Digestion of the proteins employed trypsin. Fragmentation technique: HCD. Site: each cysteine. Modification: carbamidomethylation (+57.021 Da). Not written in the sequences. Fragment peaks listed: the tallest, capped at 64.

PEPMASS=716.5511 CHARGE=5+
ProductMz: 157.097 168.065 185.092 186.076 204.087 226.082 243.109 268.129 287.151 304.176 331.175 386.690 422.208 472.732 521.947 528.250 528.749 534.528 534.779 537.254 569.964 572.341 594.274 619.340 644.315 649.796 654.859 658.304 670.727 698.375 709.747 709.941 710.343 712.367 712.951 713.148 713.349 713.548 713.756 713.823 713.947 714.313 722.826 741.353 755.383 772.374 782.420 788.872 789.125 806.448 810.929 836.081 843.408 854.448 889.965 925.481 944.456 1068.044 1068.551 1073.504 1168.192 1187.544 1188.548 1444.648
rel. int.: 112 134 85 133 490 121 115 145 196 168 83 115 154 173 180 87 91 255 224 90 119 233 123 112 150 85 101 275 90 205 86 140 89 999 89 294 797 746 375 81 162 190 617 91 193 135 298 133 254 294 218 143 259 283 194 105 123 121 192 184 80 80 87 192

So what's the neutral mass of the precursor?
By the relation M = (m/z − 1.00728) × 5, M is 3577.719 Da.

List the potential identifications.
FRPENQATENQEPSTAASGPASAATMKPHPTVQK, very strong

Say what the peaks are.
712.367 y22+++, 713.349 p-NH3^5 isotope, 713.548 p-NH3^5 2nd isotope, 722.826 b12++, 782.420 y15++, 713.148 p-NH3^5, 806.448 y7, 854.448 y17++, 658.304 b11++, 843.408 b7, 572.341 y5, 810.929 y16++, 698.375 y13++, 287.151 b2-NH3, 889.965 y18++, 755.383 y23+++, 1444.648 b12, 1068.551 y22++ isotope, 714.313 b12-NH3++, 1073.504 b9, 521.947 y15+++, 472.732 b8++, 304.176 b2, 422.208 b7++, 644.315 b5, 836.081 y25+++, 772.374 b6, 594.274 b10++, 944.456 b8, 1068.044 y22++, 569.964 y17+++, 243.109 int NQ, 386.690 b6++, 157.097 int PS-CO, 619.340 y11++, 925.481 y19++, 654.859 y12++, 528.749 b9-H2O++ isotope, 537.254 b9++, 712.951 p-H2O^5, 1188.548 b10 isotope, 528.250 b9-H2O++, 649.796 b11-NH3++, 185.092 int PS, 713.823 b12-H2O++, 1187.544 b10

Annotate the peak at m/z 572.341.
The ion observed at m/z 572.341 is y5. It represents the last 5 residues (PTVQK), charge 1+.

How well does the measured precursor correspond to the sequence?
Calculation gives m/z 716.5517, hence an error of -0.8 ppm.